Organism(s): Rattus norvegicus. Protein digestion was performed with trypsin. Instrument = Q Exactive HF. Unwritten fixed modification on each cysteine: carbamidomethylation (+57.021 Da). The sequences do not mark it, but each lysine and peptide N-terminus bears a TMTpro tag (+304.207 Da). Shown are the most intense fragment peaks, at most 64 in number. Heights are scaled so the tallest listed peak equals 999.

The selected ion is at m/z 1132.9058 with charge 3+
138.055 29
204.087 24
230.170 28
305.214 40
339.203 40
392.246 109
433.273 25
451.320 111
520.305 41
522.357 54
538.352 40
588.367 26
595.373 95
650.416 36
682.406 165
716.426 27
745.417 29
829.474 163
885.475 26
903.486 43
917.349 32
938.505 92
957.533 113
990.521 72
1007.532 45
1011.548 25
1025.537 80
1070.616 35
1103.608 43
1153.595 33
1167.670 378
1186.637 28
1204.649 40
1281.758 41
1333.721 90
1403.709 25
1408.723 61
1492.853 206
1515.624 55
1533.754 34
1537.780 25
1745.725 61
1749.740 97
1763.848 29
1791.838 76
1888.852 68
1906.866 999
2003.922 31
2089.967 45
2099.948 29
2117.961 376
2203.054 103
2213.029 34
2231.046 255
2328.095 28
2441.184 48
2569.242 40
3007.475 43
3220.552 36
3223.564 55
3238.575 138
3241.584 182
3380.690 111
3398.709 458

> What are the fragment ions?
451.320 (y1) | 538.352 (y2) | 595.373 (y3) | 682.406 (y4) | 829.474 (y5) | 957.533 (y6) | 1070.616 (y7) | 1167.670 (y8) | 392.246 (b1) | 588.367 (b3) | 716.426 (b4) | 1403.709 (b10) | 1888.852 (b14-NH3) | 2099.948 (b16-NH3) | 2213.029 (b17-NH3) | 339.203 (int(PIQ)) | 305.214 (whole tag)

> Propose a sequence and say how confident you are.
SPVQSADREEEEEDPNLPIQFSGSK (almost certain)

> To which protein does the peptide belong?
Ubiquinol-cytochrome c reductase complex assembly factor 4 (Uqcc4, D4ACY1), residues 34 to 58.

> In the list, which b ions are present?
b1, b3, b4 and b10.